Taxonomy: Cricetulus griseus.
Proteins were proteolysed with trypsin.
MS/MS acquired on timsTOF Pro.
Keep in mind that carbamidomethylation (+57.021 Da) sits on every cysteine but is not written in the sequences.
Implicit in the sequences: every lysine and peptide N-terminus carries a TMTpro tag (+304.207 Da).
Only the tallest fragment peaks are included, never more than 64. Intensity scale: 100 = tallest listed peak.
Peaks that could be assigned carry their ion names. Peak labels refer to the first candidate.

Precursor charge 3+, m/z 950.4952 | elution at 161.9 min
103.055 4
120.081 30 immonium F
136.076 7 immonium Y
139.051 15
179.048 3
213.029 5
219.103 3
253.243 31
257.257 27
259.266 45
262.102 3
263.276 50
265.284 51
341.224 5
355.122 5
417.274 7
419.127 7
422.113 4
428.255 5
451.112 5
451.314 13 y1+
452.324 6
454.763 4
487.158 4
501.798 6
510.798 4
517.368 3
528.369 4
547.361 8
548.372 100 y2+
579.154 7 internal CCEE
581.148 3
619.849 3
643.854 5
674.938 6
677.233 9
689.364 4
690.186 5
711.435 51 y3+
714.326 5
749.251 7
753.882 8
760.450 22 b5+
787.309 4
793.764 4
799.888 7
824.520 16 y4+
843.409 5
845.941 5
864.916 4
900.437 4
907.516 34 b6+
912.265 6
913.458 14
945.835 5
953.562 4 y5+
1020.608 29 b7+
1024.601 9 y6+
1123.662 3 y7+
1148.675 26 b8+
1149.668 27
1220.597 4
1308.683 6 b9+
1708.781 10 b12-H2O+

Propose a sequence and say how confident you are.
LGDGLFLQCCEEVAELYPK
Probability: 0.99